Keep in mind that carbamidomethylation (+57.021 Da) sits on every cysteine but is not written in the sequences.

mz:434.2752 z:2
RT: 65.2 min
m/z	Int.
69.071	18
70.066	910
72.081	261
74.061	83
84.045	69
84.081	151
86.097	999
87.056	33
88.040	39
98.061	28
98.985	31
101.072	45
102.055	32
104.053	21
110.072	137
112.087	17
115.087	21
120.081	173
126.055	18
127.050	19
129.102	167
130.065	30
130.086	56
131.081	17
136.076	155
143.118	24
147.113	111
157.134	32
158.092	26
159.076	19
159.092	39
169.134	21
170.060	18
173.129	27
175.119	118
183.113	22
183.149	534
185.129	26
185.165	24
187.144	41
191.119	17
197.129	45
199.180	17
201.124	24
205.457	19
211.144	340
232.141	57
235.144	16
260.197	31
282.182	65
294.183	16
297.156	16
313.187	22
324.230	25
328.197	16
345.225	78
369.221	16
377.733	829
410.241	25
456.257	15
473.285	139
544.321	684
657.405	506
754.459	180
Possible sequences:
1) LPLAQLGR - confident, 99%
Modified residues: none | Formula: C39H70N12O10 | Mass error: +2.4 ppm | Backbone bonds with an ion: 7 of 7 | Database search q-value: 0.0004 | Species: Homo sapiens | Neutral mass: 866.536 Da
Explained peaks: 70.066 [immonium P]; 84.045 [immonium Q-NH3]; 86.097 [immonium L/I]; 101.072 [immonium Q]; 112.087 [immonium R-NH3]; 157.134 [internal LA-CO]; 158.092 [y1-NH3+]; 175.119 [y1+]; 183.149 [a2+]; 185.129 [internal LA]; 211.144 [b2+]; 232.141 [y2+]; 282.182 [internal PLA]; 313.187 [internal LAQ]; 324.230 [b3+]; 328.197 [y3-NH3+]; 345.225 [y3+]; 369.221 [y7-NH3++]; 377.733 [y7++]; 410.241 [internal PLAQ]; 456.257 [y4-NH3+]; 473.285 [y4+]; 544.321 [y5+]; 657.405 [y6+]; 754.459 [y7+]

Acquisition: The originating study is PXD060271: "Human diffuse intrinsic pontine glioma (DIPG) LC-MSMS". Sample from Homo sapiens. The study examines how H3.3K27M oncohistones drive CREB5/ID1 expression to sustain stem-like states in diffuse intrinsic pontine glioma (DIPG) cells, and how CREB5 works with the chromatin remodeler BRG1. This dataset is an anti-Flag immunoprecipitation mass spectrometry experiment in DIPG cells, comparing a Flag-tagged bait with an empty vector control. Sample conditions: material: cells; extract: anti-Flag immunoprecipitation. Protease for the digest: trypsin. MS2 spectra: HCD, acquired on Q Exactive HF.